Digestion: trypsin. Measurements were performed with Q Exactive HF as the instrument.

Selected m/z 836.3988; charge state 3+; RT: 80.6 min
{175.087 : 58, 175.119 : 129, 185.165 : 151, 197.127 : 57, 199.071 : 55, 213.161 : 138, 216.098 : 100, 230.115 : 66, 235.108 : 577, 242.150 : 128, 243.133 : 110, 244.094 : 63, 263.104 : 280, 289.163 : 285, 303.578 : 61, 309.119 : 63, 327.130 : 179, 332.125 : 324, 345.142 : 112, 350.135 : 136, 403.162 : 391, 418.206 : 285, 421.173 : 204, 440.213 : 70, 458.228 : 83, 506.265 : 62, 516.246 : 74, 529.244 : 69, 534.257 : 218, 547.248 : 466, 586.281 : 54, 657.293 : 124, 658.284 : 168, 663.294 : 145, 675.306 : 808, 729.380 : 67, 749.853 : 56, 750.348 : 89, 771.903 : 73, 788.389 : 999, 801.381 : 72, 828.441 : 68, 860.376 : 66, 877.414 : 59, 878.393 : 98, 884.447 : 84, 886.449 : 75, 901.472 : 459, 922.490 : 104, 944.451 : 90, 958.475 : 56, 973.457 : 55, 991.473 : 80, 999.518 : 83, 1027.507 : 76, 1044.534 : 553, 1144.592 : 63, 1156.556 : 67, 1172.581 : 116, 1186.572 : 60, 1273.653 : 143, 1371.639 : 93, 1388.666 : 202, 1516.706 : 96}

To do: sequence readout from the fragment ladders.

In neutral form, the 3+ precursor at m/z 836.3988 has a mass of 2506.175 Da.

Reading from the C-terminal end, the y series starts at water plus a proton (19.018):
y1 175.119: +156.101 = R
y2 289.163: +114.044 = N
y3 418.206: +129.043 = E
y4 547.248: +129.042 = E
y5 675.306: +128.058 = Q
y6 788.389: +113.083 = L/I
y7 901.472: +113.083 = L/I
y8 1044.534: +143.062 = E(+14.02)
y9 1172.581: +128.047 = Q
y11 1388.666: +216.085 = possibly D + T, or E + S
Delta (MH+ - last y): 1118.52 = a gap (residues unknown)

Here is the b series, read from the N-terminus and starting from a proton (1.007):
b2 263.104: +262.097 = possibly D + F, or M + M
b3 350.135: +87.031 = S
b4 421.173: +71.038 = A
b5 534.257: +113.084 = L/I
b6 663.294: +129.037 = E
b8 878.393: +215.099 = possibly N + T, or Q + S
b9 991.473: +113.080 = L/I

The complement of y 1388.666 lies 128.05 from b 991.473: Q

Reading, N- to C-terminus: (262.097 Da)SALE(215.099 Da)LQ(216.085 Da)QE(+14.02)LLQEENR (unresolved stretches are given as masses). Each L may be isoleucine.

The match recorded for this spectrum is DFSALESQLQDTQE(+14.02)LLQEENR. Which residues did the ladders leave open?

DF weighs 262.095, for the gap of 262.097.
SQ weighs 215.091, for the gap of 215.099.
DT weighs 216.075, for the gap of 216.085.
The peptide's calculated mass is 2506.182 Da.

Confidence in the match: fairly high, 90%
Peaks accounted for: y1 at 175.12, y2 at 289.16, y3 at 418.21, y4 at 547.25, y5 at 675.31, y6 at 788.39, y7 at 901.47, y8 at 1044.53, y9 at 1172.58, y10 at 1273.65, y11 at 1388.67, b2 at 263.10, b3 at 350.14, b4 at 421.17, b5 at 534.26, b6 at 663.29, b8 at 878.39, b9 at 991.47, y4-18 at 529.24, y5-18 at 657.29, y5-17 at 658.28, y7-17 at 884.45, y8-17 at 1027.51, y11-17 at 1371.64, y12-18(2+) at 749.85, y12-17(2+) at 750.35, b3-18 at 332.13, b4-18 at 403.16, b5-18 at 516.25, b8-18 at 860.38, b9-18 at 973.46, a2 at 235.11, a5 at 506.27, internal SQ at 216.10, internal TQ at 230.12, internal QL at 242.15, internal LE at 243.13, internal QD at 244.09, internal ESQ-18 at 327.13, internal ESQ at 345.14, internal LESQ at 458.23